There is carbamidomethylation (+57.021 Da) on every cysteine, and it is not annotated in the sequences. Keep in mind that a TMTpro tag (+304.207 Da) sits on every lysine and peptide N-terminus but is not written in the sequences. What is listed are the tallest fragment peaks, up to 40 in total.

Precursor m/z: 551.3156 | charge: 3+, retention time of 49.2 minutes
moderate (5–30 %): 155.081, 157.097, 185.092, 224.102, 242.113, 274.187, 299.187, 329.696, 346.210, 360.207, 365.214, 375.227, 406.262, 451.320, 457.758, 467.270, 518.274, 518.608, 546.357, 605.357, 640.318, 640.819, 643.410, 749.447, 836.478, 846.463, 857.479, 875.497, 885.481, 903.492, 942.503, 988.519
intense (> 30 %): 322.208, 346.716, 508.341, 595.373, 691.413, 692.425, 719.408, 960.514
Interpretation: TLS[-18.0106]MPSGPSGK 0.85
Formula: C60[13C]14H124N14[15N]4O21S
Calculated monoisotopic mass: 1650.9260 Da
Bond coverage: 8 of 10
Protein: Guanine nucleotide exchange factor subunit RIC1 (RIC1, Q4ADV7)
Protein's organism: Homo sapiens
Marked peaks: 155.081 -> int GP, 157.097 -> int PS-CO, 185.092 -> int PS, 224.102 -> int PSG-H2O, 242.113 -> int PSG, 346.716 -> y4 2+, 375.227 -> y5 2+, 406.262 -> b1, 451.320 -> y1, 467.270 -> y7 2+, 508.341 -> y2, 595.373 -> y3, 691.413 -> a4, 692.425 -> y4, 719.408 -> b4, 749.447 -> y5, 836.478 -> y6, 875.497 -> a6, 885.481 -> b6-H2O, 903.492 -> b6, 942.503 -> b7-H2O, 960.514 -> b7

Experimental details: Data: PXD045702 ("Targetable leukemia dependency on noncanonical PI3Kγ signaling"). Derived from Homo sapiens. Sample conditions: extract: phosphopeptide enrichment (Fe-NTA). Protease used: trypsin. How were the spectra acquired? On Orbitrap Fusion Lumos, using HCD.